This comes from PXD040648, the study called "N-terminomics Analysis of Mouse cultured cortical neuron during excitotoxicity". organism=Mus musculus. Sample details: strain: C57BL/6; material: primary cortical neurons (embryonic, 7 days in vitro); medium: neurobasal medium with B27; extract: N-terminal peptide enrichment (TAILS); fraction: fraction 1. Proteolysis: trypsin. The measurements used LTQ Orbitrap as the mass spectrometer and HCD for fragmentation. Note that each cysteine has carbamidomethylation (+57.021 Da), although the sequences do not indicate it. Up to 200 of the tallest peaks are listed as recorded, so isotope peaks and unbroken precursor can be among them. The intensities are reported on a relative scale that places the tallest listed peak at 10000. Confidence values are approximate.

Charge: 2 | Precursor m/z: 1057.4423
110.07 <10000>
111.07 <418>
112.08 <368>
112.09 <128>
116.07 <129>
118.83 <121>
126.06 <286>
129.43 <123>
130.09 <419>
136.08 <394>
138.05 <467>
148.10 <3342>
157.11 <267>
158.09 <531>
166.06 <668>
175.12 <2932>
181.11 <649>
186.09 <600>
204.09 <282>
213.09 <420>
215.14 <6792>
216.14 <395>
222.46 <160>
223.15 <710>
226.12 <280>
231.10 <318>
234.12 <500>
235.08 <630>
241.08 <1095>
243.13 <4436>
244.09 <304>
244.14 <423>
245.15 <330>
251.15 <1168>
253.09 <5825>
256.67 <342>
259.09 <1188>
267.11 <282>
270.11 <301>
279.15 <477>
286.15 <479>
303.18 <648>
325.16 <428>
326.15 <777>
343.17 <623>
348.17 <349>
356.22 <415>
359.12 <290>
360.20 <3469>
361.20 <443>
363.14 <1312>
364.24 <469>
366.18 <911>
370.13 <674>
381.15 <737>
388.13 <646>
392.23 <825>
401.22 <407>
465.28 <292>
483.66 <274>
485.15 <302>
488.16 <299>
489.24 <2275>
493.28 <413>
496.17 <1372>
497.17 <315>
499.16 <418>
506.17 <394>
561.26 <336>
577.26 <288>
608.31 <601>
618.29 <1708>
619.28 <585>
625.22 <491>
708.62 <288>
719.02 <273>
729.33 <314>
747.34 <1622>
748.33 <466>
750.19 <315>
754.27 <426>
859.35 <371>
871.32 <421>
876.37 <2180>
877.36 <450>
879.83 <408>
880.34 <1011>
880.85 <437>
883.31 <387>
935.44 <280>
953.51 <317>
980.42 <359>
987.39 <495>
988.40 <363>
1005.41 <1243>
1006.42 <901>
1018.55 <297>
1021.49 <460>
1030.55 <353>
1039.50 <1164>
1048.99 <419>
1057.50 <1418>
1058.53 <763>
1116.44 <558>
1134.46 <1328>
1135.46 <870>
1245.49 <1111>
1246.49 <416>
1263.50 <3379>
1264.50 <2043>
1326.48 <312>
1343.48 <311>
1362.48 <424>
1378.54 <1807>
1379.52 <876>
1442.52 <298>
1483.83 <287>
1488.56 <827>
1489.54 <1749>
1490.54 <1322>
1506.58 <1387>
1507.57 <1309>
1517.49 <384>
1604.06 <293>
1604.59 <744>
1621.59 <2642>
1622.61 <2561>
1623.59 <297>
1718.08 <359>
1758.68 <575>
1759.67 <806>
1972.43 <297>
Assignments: -
Best candidate: none found
Observed mass: 2112.870 Da